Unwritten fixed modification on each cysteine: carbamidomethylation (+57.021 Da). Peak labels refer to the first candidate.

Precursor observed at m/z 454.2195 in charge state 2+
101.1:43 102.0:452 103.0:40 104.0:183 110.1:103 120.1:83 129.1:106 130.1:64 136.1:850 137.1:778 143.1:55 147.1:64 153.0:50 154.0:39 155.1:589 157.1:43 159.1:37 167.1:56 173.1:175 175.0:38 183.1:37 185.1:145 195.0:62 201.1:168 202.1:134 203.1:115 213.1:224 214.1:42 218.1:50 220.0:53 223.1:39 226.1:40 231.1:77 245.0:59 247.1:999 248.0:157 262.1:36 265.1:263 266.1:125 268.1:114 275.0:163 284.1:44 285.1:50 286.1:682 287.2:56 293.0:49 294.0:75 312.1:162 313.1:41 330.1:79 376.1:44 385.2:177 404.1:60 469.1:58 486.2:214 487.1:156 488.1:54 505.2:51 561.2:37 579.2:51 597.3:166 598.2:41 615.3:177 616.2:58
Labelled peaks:
y1 155.1
y2 286.1
y3 385.2
y4 486.2
y5 615.3
b2 293.0
y2-H2O 268.1
y5-H2O 597.3
b2-H2O 275.0
b3-H2O 404.1
b4-H2O 505.2
a1 102.0
a2 265.1
M immonium 104.0
Y immonium 136.1
y5 iso1 616.2
Candidate: EYETVMK[+8.0142]
Estimated confidence: 0.99
Close rivals: nothing close
Mods: a heavy SILAC label on K7
Molecular formula: C33[13C]6H62N6[15N]2O14S
Calculated mass: 906.4248 Da
Precursor error: -0.4 ppm
Organism: Homo sapiens
Neutral mass: 906.424 Da
Residues the ladder does not order: E1-Y2

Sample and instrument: The material is from Homo sapiens. Instrument used: Orbitrap Fusion. Fragments were measured at unit resolution, so match them within 0.5 m/z.